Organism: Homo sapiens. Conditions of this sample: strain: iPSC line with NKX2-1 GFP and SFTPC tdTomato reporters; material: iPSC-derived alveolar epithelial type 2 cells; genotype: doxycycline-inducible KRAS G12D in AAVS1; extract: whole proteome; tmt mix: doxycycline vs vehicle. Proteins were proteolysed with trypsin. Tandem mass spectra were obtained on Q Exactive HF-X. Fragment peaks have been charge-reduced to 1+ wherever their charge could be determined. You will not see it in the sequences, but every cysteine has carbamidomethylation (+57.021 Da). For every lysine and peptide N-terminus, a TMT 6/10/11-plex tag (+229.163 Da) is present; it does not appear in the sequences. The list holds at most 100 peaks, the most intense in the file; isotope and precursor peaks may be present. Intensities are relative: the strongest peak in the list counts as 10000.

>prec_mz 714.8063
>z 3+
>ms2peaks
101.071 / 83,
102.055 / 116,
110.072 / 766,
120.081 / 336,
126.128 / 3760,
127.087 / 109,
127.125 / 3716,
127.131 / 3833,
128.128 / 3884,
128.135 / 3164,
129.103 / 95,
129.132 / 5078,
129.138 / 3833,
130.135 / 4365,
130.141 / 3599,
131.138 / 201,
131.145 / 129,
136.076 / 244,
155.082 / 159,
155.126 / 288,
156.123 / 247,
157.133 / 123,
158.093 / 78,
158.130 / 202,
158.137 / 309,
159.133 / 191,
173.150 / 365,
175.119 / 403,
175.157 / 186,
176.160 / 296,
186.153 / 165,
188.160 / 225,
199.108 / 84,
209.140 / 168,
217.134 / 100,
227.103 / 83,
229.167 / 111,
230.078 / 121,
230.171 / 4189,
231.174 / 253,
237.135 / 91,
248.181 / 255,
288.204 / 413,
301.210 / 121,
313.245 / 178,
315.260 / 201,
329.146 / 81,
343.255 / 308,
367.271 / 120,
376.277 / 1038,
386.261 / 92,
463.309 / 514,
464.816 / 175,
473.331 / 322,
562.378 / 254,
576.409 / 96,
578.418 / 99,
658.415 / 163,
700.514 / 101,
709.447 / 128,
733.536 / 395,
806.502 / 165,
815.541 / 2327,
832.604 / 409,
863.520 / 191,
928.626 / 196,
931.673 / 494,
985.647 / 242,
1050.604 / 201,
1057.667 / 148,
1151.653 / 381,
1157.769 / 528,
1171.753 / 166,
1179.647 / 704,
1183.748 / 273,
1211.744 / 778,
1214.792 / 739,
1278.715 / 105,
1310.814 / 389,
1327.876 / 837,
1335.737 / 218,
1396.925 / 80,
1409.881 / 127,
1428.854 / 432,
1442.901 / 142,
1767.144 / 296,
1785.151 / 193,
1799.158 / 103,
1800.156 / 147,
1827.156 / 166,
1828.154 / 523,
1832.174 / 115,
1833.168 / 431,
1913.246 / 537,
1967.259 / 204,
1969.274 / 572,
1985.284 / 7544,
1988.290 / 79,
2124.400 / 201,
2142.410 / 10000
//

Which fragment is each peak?
102.055 imm(E); 126.128 reporter ion; 127.125 reporter ion; 127.131 reporter ion; 128.128 reporter ion; 128.135 reporter ion; 129.132 reporter ion; 129.138 reporter ion; 130.135 reporter ion; 130.141 reporter ion; 131.138 reporter ion; 131.145 reporter ion; 230.171 intact tag; 231.174 intact tag+i; 315.260 a1; 343.255 b1; 367.271 y2(2+); 376.277 y1; 464.816 b4(2+); 700.514 b2; 733.536 y2; 815.541 b3; 832.604 y3; 928.626 b4; 931.673 y4; 985.647 b5; 1157.769 y6; 1183.748 a7; 1211.744 b7; 1214.792 y7; 1310.814 b8; 1327.876 y8; 1409.881 b9; 1442.901 y9; 1767.144 b10; 1800.156 y10; 2142.410 precursor

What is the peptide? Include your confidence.
LKDIGPEVVKK (confidence 99%)

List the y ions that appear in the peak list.
y1, y2, y3, y4, y6, y7, y8, y9 and y10.

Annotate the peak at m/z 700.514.
At m/z 700.514 the ion is b2, which denotes the first 2 residues (LK), charge 1+.

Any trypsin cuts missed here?
2 missed: after K2 and K10.